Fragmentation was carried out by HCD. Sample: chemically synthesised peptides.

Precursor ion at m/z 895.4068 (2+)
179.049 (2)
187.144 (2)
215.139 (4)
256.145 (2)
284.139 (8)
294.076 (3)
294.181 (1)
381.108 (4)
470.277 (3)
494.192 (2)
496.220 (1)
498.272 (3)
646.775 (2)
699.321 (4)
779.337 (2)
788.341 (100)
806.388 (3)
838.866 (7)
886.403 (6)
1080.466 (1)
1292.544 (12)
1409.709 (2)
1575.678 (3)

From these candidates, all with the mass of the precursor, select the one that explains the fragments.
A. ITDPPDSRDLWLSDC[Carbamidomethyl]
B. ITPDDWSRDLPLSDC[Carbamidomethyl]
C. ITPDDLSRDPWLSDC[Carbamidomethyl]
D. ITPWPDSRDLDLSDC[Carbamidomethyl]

Candidate D. Matches (b and y ions) = 10 for A, 10 for B, 10 for C and 14 for D.

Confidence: 99%
Ion assignments: 179.049 (y1 +C[Carbamidomethyl]), 294.076 (y2 +D), 381.108 (y3 +S), 494.192 (y4 +L), 1080.466 (y9), 1292.544 (y11 +PD), 646.775 (y11++), 1575.678 (y13 +PW), 788.341 (y13++), 838.866 (y14++ +T), 215.139 (b2 +IT), 498.272 (b4 +PW), 1409.709 (b12), 806.388 (b14++ +SD), 779.337 (y13-H2O++), 294.181 (b3-H2O), 187.144 (a2), 470.277 (a4), 886.403 (p-H2O++), 256.145 (int. PW-CO), 284.139 (int. PW), 496.220 (int. PWPD)